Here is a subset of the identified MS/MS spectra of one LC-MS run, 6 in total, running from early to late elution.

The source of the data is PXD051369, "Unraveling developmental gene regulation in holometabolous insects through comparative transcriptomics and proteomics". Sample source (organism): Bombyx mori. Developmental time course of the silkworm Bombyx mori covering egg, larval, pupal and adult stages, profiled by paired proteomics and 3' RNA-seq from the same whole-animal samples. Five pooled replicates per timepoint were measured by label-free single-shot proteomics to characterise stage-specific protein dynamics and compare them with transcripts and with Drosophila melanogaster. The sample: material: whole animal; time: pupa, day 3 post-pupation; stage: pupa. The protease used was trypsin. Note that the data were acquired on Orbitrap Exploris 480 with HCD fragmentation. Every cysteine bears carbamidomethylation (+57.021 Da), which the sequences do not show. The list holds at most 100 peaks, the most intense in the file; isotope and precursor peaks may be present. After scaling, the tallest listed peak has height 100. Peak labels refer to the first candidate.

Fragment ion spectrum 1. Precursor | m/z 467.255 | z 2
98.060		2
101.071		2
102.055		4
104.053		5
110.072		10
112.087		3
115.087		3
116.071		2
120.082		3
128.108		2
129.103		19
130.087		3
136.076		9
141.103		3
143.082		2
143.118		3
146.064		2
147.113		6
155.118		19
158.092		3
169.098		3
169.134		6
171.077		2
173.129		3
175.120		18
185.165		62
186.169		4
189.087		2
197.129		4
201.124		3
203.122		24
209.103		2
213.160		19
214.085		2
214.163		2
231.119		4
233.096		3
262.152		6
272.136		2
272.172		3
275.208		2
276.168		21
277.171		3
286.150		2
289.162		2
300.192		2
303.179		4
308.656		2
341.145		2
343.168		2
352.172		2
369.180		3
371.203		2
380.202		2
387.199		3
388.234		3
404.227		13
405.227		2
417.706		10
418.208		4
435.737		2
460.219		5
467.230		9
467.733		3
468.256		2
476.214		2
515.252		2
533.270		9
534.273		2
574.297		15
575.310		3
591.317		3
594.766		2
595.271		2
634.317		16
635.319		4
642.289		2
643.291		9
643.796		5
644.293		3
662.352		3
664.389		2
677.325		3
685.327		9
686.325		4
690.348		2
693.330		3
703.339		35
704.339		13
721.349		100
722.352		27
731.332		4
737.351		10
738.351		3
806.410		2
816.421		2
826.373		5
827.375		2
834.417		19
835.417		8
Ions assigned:
175.120	y_1
303.179	y_3
404.227	y_4
533.270	y_5
634.317	y_6
721.349	y_7
213.160	b_2
300.192	b_3
158.092	y_1-NH3
286.150	y_3-NH3
387.199	y_4-NH3
308.656	y_6-H2O++
703.339	y_7-H2O
352.172	y_7-H2O++
816.421	y_8-H2O
185.165	a_2
171.077	internal ST-H2O
173.129	internal LS-CO
189.087	internal ST
201.124	internal LS
102.055	Imm-E
112.087	Imm-R-NH3
186.169	a_2 M+1
214.163	b_2 M+1
405.227	y_4 M+1
534.273	y_5 M+1
635.319	y_6 M+1
704.339	y_7-H2O M+1
722.352	y_7 M+1
Leading candidate: VLSTETGAR
Est. probability: 99%
Close rivals: nothing close
Modifications: none

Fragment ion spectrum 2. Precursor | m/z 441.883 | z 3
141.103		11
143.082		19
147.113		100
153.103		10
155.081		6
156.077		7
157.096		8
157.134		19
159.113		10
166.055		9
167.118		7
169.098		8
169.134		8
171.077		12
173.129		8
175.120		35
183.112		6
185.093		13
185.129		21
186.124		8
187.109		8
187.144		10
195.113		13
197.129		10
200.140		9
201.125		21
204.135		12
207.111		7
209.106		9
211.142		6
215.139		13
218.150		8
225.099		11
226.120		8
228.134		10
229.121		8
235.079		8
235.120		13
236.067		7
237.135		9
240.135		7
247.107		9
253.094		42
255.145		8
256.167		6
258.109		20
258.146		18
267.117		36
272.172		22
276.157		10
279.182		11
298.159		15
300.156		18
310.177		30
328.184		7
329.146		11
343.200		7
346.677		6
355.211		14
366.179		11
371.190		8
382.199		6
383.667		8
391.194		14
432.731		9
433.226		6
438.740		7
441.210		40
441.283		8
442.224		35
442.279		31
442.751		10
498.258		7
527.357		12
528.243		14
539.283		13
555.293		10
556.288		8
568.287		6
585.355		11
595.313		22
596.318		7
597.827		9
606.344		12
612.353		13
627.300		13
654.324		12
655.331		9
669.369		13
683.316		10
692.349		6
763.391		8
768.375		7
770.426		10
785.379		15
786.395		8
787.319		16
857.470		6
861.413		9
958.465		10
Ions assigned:
147.113	y_1
276.157	y_2
528.243	y_4
627.300	y_5
861.413	y_7
958.465	y_8
229.121	b_2
366.179	b_3
258.146	y_2-H2O
201.125	a_2
Leading candidate: IDHPSFVHDEK
Est. probability: 99%
Close rivals: nothing close
Modifications: none

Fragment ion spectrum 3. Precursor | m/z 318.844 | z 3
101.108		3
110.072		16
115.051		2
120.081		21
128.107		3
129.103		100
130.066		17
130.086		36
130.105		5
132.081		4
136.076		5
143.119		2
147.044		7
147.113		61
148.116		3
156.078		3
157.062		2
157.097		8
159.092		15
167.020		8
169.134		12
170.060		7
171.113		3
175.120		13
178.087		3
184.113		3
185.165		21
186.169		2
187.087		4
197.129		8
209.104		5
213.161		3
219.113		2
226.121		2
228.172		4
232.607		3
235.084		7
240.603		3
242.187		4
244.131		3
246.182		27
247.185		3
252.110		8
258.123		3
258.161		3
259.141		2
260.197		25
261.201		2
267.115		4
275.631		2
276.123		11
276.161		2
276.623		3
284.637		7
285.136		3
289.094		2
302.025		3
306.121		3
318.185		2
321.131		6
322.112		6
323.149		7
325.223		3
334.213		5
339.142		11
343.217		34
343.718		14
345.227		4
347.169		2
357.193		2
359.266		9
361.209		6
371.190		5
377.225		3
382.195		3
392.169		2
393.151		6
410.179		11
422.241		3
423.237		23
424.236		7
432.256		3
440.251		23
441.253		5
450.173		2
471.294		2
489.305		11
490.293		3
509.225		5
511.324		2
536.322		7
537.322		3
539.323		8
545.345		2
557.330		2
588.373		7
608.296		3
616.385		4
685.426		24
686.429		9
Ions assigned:
147.113	y_1
260.197	y_2
359.266	y_3
545.345	y_4
616.385	y_5
377.225	y_6++
339.142	b_3
410.179	b_4
129.103	y_1-H2O
130.086	y_1-NH3
242.187	y_2-H2O
321.131	b_3-H2O
322.112	b_3-NH3
392.169	b_4-H2O
393.151	b_4-NH3
323.149	internal NHA
357.193	internal AWV
509.225	internal NHAW
101.108	Imm-K
110.072	Imm-H
159.092	Imm-W
130.105	y_1-H2O M+1
148.116	y_1 M+1
261.201	y_2 M+1
Leading candidate: SNHAWVLK
Est. probability: 99%
Close rivals: nothing close
Modifications: none

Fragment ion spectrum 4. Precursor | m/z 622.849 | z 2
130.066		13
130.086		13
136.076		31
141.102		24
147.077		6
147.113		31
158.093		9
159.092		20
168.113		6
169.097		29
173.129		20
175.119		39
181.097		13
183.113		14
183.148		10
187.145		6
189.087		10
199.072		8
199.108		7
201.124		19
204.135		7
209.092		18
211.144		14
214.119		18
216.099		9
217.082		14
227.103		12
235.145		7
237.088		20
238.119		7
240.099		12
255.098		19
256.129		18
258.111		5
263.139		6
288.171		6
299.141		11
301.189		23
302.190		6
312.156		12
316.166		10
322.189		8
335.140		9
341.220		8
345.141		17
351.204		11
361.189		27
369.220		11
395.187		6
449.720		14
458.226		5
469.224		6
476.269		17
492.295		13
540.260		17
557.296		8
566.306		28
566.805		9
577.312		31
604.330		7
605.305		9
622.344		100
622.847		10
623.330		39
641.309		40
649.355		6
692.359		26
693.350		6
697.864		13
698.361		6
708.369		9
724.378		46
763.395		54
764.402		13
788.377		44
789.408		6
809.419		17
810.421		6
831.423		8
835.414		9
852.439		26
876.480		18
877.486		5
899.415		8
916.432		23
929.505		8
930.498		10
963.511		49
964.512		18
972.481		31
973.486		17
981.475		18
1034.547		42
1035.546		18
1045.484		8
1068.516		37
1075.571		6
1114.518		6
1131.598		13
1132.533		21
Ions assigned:
175.119	y_1
692.359	y_6
763.395	y_7
876.480	y_8
963.511	y_9
1034.547	y_10
1131.598	y_11
566.306	y_11++
211.144	b_2
158.093	y_1-NH3
557.296	y_11-H2O++
351.204	b_4-H2O
183.148	a_2
622.847	precursor++
238.119	internal PAS-H2O
256.129	internal PAS
566.805	y_11++ M+1
764.402	y_7 M+1
877.486	y_8 M+1
964.512	y_9 M+1
1035.546	y_10 M+1
Leading candidate: IPASIASEISTR
Est. probability: 99%
Close rivals: nothing close
Modifications: none

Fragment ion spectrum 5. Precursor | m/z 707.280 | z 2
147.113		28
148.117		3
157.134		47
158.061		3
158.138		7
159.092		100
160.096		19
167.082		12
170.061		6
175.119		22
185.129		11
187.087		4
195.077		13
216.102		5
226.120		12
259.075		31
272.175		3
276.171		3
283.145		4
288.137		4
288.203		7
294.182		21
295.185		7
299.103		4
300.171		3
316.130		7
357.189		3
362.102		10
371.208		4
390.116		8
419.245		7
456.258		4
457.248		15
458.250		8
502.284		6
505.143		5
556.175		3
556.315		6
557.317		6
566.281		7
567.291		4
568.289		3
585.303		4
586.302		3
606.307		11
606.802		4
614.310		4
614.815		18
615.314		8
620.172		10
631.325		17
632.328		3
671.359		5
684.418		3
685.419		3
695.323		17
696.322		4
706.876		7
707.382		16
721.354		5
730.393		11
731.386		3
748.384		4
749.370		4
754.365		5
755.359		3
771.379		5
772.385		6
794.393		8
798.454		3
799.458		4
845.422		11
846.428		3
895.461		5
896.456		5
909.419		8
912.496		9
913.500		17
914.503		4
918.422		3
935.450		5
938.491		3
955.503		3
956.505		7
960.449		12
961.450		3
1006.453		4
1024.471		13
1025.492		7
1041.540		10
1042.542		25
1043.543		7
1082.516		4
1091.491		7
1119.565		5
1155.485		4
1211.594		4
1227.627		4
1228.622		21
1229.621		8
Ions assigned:
175.119	y_1
288.203	y_2
419.245	y_3
566.281	y_4
695.323	y_5
794.393	y_6
909.419	y_7
1155.485	y_9
259.075	b_2
390.116	b_3
505.143	b_4
620.172	b_5
502.284	y_4-CH4SO
631.325	y_5-CH4SO
730.393	y_6-CH4SO
845.422	y_7-CH4SO
960.449	y_8-CH4SO
1091.491	y_9-CH4SO
195.077	b_2-CH4SO
556.175	b_5-CH4SO
632.328	y_5-CH4SO M+1
696.322	y_5 M+1
846.428	y_7-CH4SO M+1
961.450	y_8-CH4SO M+1
Leading candidate: [Gln->pyro-Glu]-QM[Oxidation]MDDVEM[Oxidation]MIR
Est. probability: 95%
Close rivals: nothing close
Modifications: cyclisation to pyroglutamate on the N-terminus, oxidation on M2 and oxidation on M8

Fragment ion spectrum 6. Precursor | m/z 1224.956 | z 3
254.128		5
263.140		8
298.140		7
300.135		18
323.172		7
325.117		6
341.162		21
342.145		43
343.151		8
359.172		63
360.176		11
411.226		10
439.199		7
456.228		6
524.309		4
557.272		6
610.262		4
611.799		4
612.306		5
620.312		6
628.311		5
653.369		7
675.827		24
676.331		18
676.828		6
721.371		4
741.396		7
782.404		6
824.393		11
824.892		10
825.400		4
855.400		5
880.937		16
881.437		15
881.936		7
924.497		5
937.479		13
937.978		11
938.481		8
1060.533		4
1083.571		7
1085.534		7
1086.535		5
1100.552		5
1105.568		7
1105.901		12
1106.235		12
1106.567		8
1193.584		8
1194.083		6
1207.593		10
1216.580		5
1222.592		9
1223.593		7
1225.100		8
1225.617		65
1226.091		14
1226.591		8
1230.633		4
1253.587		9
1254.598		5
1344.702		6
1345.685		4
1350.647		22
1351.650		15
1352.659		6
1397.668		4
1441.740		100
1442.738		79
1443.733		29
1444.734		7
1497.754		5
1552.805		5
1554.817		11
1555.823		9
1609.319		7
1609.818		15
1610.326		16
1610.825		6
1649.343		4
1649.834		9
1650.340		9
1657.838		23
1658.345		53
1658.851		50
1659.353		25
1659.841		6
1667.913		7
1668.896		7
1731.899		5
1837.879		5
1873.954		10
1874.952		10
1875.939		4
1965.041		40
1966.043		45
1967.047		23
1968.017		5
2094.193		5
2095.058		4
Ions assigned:
653.369	y_5
782.404	y_6
1083.571	y_9
1230.633	y_10
1344.702	y_11
1441.740	y_12
721.371	y_12++
1554.817	y_13
1667.913	y_14
1965.041	y_17
1609.319	y_28++
1657.838	y_29++
1105.568	y_29+++
359.172	b_3
456.228	b_4
1649.343	y_29-NH3++
341.162	b_3-H2O
342.145	b_3-NH3
439.199	b_4-NH3
298.140	internal PAE
323.172	internal PPQ
411.226	internal PAEL
524.309	internal PAELI
557.272	internal PPQYA
628.311	internal PPQYAA
343.151	b_3-NH3 M+1
360.176	b_3 M+1
1105.901	y_29+++ M+1
1106.235	y_29+++ M+2
1106.567	y_29+++ M+3
1442.738	y_12 M+1
1443.733	y_12 M+2
1444.734	y_12 M+3
1555.823	y_13 M+1
1609.818	y_28++ M+1
1610.326	y_28++ M+2
1610.825	y_28++ M+3
1649.834	y_29-NH3++ M+1
1650.340	y_29-NH3++ M+2
1658.345	y_29++ M+1
1658.851	y_29++ M+2
1659.353	y_29++ M+3
1966.043	y_17 M+1
1967.047	y_17 M+2
Leading candidate: NPFPPQYAAISEQHQPAELIPNFSTIEYTITR
Est. probability: 90%
Close rivals: nothing close
Modifications: none